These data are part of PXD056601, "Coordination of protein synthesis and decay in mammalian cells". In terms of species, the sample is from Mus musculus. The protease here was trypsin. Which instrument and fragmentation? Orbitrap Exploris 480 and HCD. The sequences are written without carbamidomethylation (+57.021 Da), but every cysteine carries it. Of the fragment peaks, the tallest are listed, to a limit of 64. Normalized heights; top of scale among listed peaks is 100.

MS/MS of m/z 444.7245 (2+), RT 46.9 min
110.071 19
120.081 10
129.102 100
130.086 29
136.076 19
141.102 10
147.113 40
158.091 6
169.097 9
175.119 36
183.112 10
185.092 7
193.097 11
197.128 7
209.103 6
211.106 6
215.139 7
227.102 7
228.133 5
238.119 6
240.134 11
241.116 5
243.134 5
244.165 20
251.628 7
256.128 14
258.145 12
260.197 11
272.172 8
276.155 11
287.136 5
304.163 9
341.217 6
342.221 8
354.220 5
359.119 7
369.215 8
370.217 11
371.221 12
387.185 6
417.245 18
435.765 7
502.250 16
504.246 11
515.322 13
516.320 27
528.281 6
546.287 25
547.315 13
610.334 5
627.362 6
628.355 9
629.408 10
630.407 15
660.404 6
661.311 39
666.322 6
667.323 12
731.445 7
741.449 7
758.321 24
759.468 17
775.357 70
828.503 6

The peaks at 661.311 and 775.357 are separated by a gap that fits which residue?
Between the peaks lies a gap of 114.046, matching asparagine (N), for which the residue mass is 114.043.

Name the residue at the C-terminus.
Arginine, symbol R.

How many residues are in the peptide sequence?
The peptide has 7 residues.

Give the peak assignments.
y(1)-NH3+	158.09
y(1)+	175.12
b(2)-NH3+	211.11
b(2)+	228.13
y(2)-NH3+	287.14
y(2)+	304.16
internal NDE	359.12
y(3)+	417.25
y(4)-H2O+	528.28
y(4)+	546.29
y(5)+	661.31
y(6)+	775.36

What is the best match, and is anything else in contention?
INDEIER
Confidence: 0.99

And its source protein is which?
Guanine nucleotide-binding protein G(q) subunit alpha (Gnaq, P21279), residues 21 to 27.

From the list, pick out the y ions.
y1, y2, y3, y4, y5 and y6.

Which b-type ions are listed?
b2.